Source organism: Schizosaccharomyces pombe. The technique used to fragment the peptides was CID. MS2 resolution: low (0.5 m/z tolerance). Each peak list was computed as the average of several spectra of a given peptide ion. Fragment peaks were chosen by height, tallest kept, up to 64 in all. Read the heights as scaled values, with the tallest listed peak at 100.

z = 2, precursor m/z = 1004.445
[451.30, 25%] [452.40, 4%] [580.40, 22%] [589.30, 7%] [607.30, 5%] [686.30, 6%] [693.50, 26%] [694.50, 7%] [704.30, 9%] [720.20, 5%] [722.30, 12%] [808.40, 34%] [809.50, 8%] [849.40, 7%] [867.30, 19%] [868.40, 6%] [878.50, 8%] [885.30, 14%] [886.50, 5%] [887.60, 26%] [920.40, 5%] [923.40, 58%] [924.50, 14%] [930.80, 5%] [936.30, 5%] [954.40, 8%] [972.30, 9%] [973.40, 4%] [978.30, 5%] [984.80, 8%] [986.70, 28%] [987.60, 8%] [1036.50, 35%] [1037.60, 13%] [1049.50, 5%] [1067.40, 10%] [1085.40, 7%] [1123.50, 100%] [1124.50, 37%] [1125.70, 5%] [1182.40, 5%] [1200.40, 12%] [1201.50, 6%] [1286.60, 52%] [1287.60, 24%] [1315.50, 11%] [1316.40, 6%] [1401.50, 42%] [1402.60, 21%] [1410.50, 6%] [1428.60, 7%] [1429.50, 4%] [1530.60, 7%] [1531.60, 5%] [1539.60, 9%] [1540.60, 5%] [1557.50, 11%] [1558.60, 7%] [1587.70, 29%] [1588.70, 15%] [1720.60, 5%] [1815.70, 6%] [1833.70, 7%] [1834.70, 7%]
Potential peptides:
1. FSGEGEDYSLDDLEYLR - 0.99
Mods: none
Theoretical neutral mass: 2006.8745 Da
Matched intensity: 90%
Peak annotations: 451.30: y3 +YLR; 580.40: y4 +E; 693.50: y5 +L; 808.40: y6 +D; 923.40: y7 +D; 1036.50: y8 +L; 1123.50: y9 +S; 1286.60: y10 +Y; 1401.50: y11 +D; 1530.60: y12 +E; 1587.70: y13 +G; 887.60: y15(2+) +GE; 930.80: y16(2+) +S; 607.30: b6; 722.30: b7 +D; 885.30: b8 +Y; 972.30: b9 +S; 1085.40: b10 +L; 1200.40: b11 +D; 1315.50: b12 +D; 1428.60: b13 +L; 1557.50: b14 +E; 1720.60: b15 +Y; 1833.70: b16 +L; 878.50: y15-H2O(2+); 589.30: b6-H2O; 704.30: b7-H2O; 867.30: b8-H2O; 954.40: b9-H2O; 1067.40: b10-H2O; 1182.40: b11-H2O; 1410.50: b13-H2O; 1539.60: b14-H2O; 1815.70: b16-H2O; 452.40: y3 M+1; 694.50: y5 M+1; 809.50: y6 M+1; 868.40: b8-H2O M+1; 924.50: y7 M+1; 973.40: b9 M+1; 1037.60: y8 M+1; 1124.50: y9 M+1; 1201.50: b11 M+1; 1287.60: y10 M+1; 1316.40: b12 M+1; 1402.60: y11 M+1; 1429.50: b13 M+1; 1531.60: y12 M+1; 1558.60: b14 M+1; 1588.70: y13 M+1; 1834.70: b16 M+1